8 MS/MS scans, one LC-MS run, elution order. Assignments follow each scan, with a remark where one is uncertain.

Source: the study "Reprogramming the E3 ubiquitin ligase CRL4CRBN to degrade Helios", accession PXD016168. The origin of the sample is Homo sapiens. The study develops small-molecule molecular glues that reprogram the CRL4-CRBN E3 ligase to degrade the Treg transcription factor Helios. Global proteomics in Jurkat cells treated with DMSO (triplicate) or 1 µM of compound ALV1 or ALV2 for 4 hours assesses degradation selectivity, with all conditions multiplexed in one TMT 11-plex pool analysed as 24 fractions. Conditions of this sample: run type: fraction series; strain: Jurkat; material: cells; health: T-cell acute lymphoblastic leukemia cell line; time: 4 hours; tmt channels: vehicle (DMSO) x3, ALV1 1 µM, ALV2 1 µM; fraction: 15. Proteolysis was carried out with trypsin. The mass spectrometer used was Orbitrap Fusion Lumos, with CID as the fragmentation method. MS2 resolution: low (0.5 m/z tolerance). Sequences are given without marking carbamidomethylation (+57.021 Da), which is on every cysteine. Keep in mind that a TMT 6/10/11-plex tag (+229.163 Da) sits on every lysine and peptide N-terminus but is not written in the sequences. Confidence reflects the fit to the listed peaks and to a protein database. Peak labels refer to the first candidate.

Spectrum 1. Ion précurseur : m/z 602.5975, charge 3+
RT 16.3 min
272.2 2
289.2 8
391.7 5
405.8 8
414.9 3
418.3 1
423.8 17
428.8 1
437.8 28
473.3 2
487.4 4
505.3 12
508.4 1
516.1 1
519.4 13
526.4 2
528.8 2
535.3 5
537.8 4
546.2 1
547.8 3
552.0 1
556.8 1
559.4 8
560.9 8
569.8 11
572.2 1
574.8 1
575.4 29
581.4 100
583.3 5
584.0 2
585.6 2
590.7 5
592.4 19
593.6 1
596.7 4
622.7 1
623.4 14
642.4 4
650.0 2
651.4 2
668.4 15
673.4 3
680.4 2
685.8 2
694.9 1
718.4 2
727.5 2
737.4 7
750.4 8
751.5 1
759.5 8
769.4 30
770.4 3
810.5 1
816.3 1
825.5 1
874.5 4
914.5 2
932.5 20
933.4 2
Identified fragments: 289.2 -> y2 +NR, 505.3 -> y4 +SE, 668.4 -> y5 +Y, 769.4 -> y6 +T, 932.5 -> y7 +Y, 535.3 -> y8(2+) +H, 592.4 -> y10(2+) +GG, 623.4 -> b3 +MM(+15.99)N(+0.98), 737.4 -> b5 +GG, 874.5 -> b6 +H, 437.8 -> b6(2+), 519.4 -> b7(2+) +Y, 569.8 -> b8(2+) +T, 759.5 -> b11(2+) +YSE, 487.4 -> y4-H2O, 526.4 -> y8-H2O(2+), 560.9 -> b8-H2O(2+), 642.4 -> b9-H2O(2+), 685.8 -> b10-H2O(2+), 750.4 -> b11-H2O(2+), 596.7 -> precursor-H2O(3+), 770.4 -> y6 iso1, 933.4 -> y7 iso1
Candidate: MM(+15.99)N(+0.98)GGHYTYSENR (confidence 50%); M(+15.99)MN(+0.98)GGHYTYSENR (confidence 50%)
Protein's organism: Homo sapiens

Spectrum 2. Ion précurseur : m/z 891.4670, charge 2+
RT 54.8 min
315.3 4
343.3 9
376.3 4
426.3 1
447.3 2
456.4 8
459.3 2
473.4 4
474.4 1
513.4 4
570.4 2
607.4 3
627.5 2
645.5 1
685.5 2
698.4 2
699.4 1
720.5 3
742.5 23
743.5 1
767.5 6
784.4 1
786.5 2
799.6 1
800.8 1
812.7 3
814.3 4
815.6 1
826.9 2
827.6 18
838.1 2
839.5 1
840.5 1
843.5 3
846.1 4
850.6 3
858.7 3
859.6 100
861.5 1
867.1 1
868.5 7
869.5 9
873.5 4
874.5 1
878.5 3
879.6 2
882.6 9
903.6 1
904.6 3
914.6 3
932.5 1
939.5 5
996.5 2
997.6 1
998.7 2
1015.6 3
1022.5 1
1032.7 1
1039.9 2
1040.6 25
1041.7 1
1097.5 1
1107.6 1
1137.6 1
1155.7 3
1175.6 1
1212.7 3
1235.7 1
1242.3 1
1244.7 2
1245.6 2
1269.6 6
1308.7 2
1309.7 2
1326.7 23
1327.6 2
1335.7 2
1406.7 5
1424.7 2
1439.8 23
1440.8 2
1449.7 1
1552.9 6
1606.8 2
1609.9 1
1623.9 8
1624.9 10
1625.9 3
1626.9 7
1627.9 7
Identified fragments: 376.3 -> y1 +K, 607.4 -> y3 +CA, 767.5 -> y4 +C, 868.5 -> y5 +T, 939.5 -> y6 +A, 1040.6 -> y7 +T, 1155.7 -> y8 +D, 1212.7 -> y9 +G, 1269.6 -> y10 +G, 1326.7 -> y11 +G, 1439.8 -> y12 +I, 720.5 -> y12(2+), 343.3 -> b1 +I, 456.4 -> b2 +I, 513.4 -> b3 +G, 570.4 -> b4 +G, 742.5 -> b6 +GD, 843.5 -> b7 +T, 914.6 -> b8 +A, 1015.6 -> b9 +T, 1335.7 -> b11 +CC, 1406.7 -> b12 +A, 850.6 -> y5-H2O, 1309.7 -> y11-NH3, 998.7 -> b9-NH3, 315.3 -> a1, 882.6 -> precursor-H2O(2+), 743.5 -> b6 iso1, 1041.7 -> y7 iso1, 1327.6 -> y11 iso1, 1440.8 -> y12 iso1
Candidate: IIGGGDTATCCAK (confidence 99%)
PTMs: only the fixed ones | Formula: C68[13C]8H130N18[15N]2O24S2 | Share of listed intensity explained: 44% | Protein's organism: Homo sapiens | Order not fixed by the main ion series: none

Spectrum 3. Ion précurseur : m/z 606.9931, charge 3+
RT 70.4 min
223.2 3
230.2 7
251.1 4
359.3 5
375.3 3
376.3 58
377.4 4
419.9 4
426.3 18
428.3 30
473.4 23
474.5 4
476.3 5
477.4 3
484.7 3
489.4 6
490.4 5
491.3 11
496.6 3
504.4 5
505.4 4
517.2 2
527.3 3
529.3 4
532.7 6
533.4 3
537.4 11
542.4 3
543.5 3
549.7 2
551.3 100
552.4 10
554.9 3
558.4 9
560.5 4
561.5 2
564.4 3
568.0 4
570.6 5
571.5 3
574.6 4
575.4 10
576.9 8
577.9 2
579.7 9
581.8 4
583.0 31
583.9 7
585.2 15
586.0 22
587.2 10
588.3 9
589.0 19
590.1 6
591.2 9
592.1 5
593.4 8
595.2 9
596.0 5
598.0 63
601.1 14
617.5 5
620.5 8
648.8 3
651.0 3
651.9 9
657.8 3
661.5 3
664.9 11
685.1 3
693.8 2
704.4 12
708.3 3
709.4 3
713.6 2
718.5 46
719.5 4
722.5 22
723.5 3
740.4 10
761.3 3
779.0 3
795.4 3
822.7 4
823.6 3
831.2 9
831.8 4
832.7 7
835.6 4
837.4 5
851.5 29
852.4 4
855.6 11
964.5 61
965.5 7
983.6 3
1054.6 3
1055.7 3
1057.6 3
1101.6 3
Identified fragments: 376.3 -> y1 +K, 491.3 -> y2 +N(+0.98), 718.5 -> y4 +IN, 855.6 -> y5 +H, 558.4 -> y7(2+) +FI, 575.4 -> b3 +SEE, 704.4 -> b4 +E, 851.5 -> b5 +F, 426.3 -> b5(2+), 964.5 -> b6 +I, 1101.6 -> b7 +H, 551.3 -> b7(2+), 664.9 -> b9(2+) +IN, 722.5 -> b10(2+) +N(+0.98), 359.3 -> y1-NH3, 473.4 -> y2-H2O, 428.3 -> y5(2+) or b2-H2O, 601.1 -> precursor-H2O(3+), 377.4 -> y1 iso1, 474.5 -> y2-H2O iso1, 719.5 -> y4 iso1, 852.4 -> b5 iso1, 965.5 -> b6 iso1
Candidate: SEEEFIHINN(+0.98)K (confidence 90%); SEEEFIHIN(+0.98)NK (confidence 10%)
PTMs: deamidation on N10 | Formula: C75[13C]8H129N17[15N]2O26 | Share of listed intensity explained: 50% | Protein's organism: Homo sapiens | Order not fixed by the main ion series: S1-E3, I8-N9

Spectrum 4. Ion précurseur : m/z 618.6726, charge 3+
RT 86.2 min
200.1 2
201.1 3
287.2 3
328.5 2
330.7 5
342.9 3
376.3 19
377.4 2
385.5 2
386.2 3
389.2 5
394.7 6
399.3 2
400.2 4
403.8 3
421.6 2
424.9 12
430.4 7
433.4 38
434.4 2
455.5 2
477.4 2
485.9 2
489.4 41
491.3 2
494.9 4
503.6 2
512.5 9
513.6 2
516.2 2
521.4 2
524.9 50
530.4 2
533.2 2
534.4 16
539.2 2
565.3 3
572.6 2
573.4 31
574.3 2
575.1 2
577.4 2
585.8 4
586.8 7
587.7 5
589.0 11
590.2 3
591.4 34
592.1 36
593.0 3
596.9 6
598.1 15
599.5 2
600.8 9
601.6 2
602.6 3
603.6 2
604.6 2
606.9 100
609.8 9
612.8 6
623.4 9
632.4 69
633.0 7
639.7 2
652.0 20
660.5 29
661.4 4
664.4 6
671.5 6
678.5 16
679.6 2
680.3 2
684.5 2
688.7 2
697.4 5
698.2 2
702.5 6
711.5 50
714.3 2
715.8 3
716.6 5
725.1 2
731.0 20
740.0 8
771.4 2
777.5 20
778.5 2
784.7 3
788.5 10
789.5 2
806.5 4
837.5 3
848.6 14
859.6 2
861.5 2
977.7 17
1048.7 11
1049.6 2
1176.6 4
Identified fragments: 376.3 -> y1 +K, 433.4 -> y2 +G, 534.4 -> y3 +T, 591.4 -> y4 +G, 678.5 -> y5 +S, 806.5 -> y6 +Q, 403.8 -> y6(2+), 784.7 -> y13(2+), 287.2 -> b1 +G, 565.3 -> b3 +YD, 664.4 -> b4 +V, 777.5 -> b5 +I, 848.6 -> b6 +A, 424.9 -> b6(2+), 977.7 -> b7 +Q(+0.98), 489.4 -> b7(2+), 1048.7 -> b8 +A, 524.9 -> b8(2+), 1176.6 -> b9 +Q, 589.0 -> b9(2+), 632.4 -> b10(2+) +S, 711.5 -> b12(2+) +GT, 740.0 -> b13(2+) +G, 573.4 -> y4-H2O, 660.5 -> y5-H2O, 788.5 -> y6-H2O, 859.6 -> y7-H2O, 623.4 -> b10-H2O(2+), 652.0 -> b11-H2O(2+), 731.0 -> b13-H2O(2+), 377.4 -> y1 iso1, 434.4 -> y2 iso1, 574.3 -> y4-H2O iso1, 679.6 -> y5 iso1, 778.5 -> b5 iso1, 789.5 -> y6-H2O iso1, 1049.6 -> b8 iso1
Candidate: GYDVIAQ(+0.98)AQSGTGK (confidence 99%)
PTMs: deamidation on Q7 | Formula: C75[13C]8H134N18[15N]2O27 | Share of listed intensity explained: 62% | Order not fixed by the main ion series: Y2-D3

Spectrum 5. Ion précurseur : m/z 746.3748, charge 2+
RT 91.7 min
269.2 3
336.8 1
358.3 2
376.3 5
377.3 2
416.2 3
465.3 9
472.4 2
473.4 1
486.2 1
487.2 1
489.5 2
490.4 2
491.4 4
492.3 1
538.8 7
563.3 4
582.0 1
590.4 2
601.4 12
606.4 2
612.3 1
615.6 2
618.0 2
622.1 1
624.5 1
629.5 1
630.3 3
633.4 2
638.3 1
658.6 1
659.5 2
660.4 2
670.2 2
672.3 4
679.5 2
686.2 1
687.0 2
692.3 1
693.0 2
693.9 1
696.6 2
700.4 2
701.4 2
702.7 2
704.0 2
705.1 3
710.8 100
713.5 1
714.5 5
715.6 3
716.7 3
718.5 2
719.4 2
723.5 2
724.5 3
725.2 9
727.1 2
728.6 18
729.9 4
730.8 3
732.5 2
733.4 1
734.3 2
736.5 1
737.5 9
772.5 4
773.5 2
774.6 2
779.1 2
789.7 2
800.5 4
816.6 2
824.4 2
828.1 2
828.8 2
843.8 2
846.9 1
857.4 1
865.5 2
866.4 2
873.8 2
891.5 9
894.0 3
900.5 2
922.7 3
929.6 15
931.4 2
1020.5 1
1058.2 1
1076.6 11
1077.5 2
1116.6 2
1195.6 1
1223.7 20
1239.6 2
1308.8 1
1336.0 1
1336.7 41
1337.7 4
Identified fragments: 269.2 -> y2 +LH, 416.2 -> y3 +F, 563.3 -> y4 +F, 891.5 -> y7 +AQE, 601.4 -> b3 +QQD, 800.5 -> b5 +AQ, 929.6 -> b6 +E, 1076.6 -> b7 +F, 1223.7 -> b8 +F, 1336.7 -> b9 +L, 1116.6 -> y9-H2O, 772.5 -> a5, 737.5 -> precursor-H2O(2+), 1077.5 -> b7 iso1, 1337.7 -> b9 iso1
Candidate: QQDAQEFFLH (confidence 99%)
PTMs: only the fixed ones | Formula: C65[13C]4H99N16[15N]O20 | Share of listed intensity explained: 32% | Order not fixed by the main ion series: Q1-D3, A4-Q5

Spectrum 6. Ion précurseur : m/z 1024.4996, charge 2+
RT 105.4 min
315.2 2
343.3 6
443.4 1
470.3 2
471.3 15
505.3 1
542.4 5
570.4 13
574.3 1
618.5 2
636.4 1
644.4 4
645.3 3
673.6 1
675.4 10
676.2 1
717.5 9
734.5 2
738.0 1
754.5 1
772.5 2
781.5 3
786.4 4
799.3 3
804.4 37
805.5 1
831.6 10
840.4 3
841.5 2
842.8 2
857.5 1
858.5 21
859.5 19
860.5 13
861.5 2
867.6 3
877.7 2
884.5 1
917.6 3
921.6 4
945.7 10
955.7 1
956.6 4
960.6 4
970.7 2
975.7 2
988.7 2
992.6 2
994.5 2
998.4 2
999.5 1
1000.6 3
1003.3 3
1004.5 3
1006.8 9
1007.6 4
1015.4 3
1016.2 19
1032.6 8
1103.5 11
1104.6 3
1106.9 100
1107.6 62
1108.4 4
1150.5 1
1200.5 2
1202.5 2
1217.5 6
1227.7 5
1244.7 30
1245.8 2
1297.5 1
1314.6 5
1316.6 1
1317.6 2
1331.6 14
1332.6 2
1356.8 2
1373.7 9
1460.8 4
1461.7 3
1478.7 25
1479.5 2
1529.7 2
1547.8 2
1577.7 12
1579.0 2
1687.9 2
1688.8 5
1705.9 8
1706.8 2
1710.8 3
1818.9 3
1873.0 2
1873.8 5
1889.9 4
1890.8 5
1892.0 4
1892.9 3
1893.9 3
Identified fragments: 675.4 -> y5, 804.4 -> y6 +E, 1103.5 -> y9 +SPD, 1217.5 -> y10 +N, 1331.6 -> y11 +N, 1478.7 -> y12 +F, 1577.7 -> y13 +V, 1705.9 -> y14 +Q, 343.3 -> b1 +L, 471.3 -> b2 +Q, 570.4 -> b3 +V, 717.5 -> b4 +F, 831.6 -> b5 +N, 945.7 -> b6 +N, 1032.6 -> b7 +S, 1244.7 -> b9 +PD, 1373.7 -> b10 +E, 1547.8 -> b12 +SS, 1710.8 -> b13 +Y, 1873.8 -> b14 +Y, 786.4 -> y6-H2O, 1314.6 -> y11-NH3, 1688.8 -> y14-NH3, 1227.7 -> b9-NH3, 1356.8 -> b10-NH3, 443.4 -> a2, 542.4 -> a3, 917.6 -> a6, 1004.5 -> a7, 676.2 -> y5 iso1, 805.5 -> y6 iso1, 1104.6 -> y9 iso1, 1245.8 -> b9 iso1, 1332.6 -> y11 iso1, 1479.5 -> y12 iso1, 1706.8 -> y14 iso1
Candidate: LQVFNNSPDESSYYR (confidence 99%)
PTMs: only the fixed ones | Formula: C88[13C]4H135N22[15N]O30 | Share of listed intensity explained: 44% | Order not fixed by the main ion series: P8-D9

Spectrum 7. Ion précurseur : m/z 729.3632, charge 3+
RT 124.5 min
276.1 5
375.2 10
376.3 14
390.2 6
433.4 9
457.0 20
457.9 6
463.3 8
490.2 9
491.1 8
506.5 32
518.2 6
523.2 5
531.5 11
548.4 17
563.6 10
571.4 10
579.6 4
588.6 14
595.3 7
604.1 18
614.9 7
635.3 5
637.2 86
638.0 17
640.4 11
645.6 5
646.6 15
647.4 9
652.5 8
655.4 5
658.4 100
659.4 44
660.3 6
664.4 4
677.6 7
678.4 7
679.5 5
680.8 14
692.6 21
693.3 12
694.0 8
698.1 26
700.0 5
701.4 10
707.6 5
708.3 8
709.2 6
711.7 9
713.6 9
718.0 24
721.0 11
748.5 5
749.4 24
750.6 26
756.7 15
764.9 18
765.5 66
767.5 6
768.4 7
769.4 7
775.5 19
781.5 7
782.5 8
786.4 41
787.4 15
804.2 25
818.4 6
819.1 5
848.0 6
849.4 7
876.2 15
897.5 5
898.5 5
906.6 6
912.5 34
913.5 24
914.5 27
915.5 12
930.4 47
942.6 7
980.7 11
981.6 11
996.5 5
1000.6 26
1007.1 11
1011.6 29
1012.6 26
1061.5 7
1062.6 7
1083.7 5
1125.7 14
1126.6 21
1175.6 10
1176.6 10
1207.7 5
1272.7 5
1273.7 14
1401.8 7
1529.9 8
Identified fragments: 375.2 -> y3 +AER, 490.2 -> y4 +D, 658.4 -> y6 +PA, 786.4 -> y7 +Q, 914.5 -> y8 +Q, 1061.5 -> y9 +F, 531.5 -> y9(2+), 1175.6 -> y10 +N, 588.6 -> y10(2+), 678.4 -> b4, 749.4 -> b5 +A, 912.5 -> b6 +Y, 1011.6 -> b7 +V, 506.5 -> b7(2+), 1125.7 -> b8 +N, 563.6 -> b8(2+), 1272.7 -> b9 +F, 637.2 -> b9(2+), 764.9 -> b11(2+) +QQ, 906.6 -> b14(2+) +PAD, 640.4 -> y6-H2O, 768.4 -> y7-H2O, 769.4 -> y7-NH3, 659.4 -> y6 iso1, 787.4 -> y7 iso1, 913.5 -> b6 iso1, 915.5 -> y8 iso1
Candidate: S(+27.99)LGYAYVNFQQPADAER (confidence 85%)
PTMs: formylation on S1 | Formula: C95[13C]4H145N24[15N]O31 | Share of listed intensity explained: 42% | Order not fixed by the main ion series: S1-Y4, P12-A13, A15-R17

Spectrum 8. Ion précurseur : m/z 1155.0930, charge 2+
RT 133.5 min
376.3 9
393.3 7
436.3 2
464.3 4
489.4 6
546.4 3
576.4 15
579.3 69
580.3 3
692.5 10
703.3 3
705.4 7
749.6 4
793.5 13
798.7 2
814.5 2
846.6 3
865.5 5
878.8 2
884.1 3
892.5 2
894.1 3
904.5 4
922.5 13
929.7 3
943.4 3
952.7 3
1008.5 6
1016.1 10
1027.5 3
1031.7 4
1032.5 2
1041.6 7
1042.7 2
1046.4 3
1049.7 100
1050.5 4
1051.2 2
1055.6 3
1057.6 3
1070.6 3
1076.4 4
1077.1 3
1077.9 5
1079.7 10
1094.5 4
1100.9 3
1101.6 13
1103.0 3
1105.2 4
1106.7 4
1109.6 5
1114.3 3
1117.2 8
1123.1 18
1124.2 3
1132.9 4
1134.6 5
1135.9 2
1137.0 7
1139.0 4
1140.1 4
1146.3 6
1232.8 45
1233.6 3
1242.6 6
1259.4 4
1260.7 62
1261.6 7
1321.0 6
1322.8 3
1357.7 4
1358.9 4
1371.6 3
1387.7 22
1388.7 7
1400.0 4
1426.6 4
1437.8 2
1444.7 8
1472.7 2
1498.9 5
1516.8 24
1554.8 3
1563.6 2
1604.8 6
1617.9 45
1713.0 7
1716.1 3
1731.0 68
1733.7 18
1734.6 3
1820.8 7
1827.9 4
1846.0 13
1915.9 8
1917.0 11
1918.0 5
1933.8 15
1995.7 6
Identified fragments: 376.3 -> y1 +K, 489.4 -> y2 +L, 576.4 -> y3 +S, 705.4 -> y4 +E, 865.5 -> y5 +C, 952.7 -> y6 +S, 1049.7 -> y7 +P, 1387.7 -> y10 +D(-18.01)QL, 1516.8 -> y11 +E, 1617.9 -> y12 +T, 1731.0 -> y13 +L, 1846.0 -> y14 +D, 1917.0 -> y15 +A, 393.3 -> b1 +Y, 464.3 -> b2 +A, 579.3 -> b3 +D, 692.5 -> b4 +L, 793.5 -> b5 +T, 922.5 -> b6 +E, 1260.7 -> b9 +D(-18.01)QL, 1357.7 -> b10 +P, 1444.7 -> b11 +S, 1604.8 -> b12 +C, 1733.7 -> b13 +E, 1820.8 -> b14 +S, 1933.8 -> b15 +L, 1031.7 -> y7-H2O, 1498.9 -> y11-H2O, 1713.0 -> y13-H2O, 1827.9 -> y14-H2O, 904.5 -> b6-H2O, 1242.6 -> b9-H2O, 1915.9 -> b15-H2O, 436.3 -> a2, 580.3 -> b3 iso1, 1050.5 -> y7 iso1, 1261.6 -> b9 iso1, 1388.7 -> y10 iso1, 1734.6 -> b13 iso1, 1918.0 -> y15 iso1
Candidate: YADLTED(-18.01)QLPSCESLK (confidence 85%)
PTMs: dehydration on D7 | Formula: C95[13C]8H163N21[15N]2O34S | Share of listed intensity explained: 68% | Protein's organism: Homo sapiens | Order not fixed by the main ion series: D7-L9